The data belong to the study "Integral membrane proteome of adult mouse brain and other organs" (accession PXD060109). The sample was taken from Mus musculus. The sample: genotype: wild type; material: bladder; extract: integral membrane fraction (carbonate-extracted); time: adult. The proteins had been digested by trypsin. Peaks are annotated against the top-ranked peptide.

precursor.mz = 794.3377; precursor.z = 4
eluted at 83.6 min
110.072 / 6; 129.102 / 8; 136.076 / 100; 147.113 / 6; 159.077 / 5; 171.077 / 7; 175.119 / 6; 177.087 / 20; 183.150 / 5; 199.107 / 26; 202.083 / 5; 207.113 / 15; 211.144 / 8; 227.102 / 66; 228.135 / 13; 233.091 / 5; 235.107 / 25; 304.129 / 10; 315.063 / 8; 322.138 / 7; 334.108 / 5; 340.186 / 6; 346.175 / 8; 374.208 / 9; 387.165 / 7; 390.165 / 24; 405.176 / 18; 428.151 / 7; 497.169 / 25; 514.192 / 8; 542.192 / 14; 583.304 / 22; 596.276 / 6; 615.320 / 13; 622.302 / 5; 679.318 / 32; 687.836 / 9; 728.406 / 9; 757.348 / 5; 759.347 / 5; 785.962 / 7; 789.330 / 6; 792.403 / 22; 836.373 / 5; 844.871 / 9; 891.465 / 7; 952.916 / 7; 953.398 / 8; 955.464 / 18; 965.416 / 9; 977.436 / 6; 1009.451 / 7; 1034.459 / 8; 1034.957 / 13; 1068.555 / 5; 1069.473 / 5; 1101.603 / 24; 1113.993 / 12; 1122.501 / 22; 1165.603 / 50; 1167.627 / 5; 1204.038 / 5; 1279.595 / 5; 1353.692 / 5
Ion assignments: {"immonium H": 110.072, "immonium Y": 136.076, "y2-H2O": 159.077, "y2": 177.087, "b2": 315.063, "int(PEL)": 340.186, "int(PEY)": 390.165, "b3": 428.151, "b4": 542.192, "int(PHNYYN)": 789.330, "y14 2+": 844.871, "y16 2+": 952.916, "y8": 965.416, "y17 2+": 1009.451, "y19-NH3 2+": 1113.993, "y19 2+": 1122.501, "y20 2+": 1204.038}
Peptide call: YC[+47.9847]LNPEYPELSEPTHNHHPHNYYNSA, low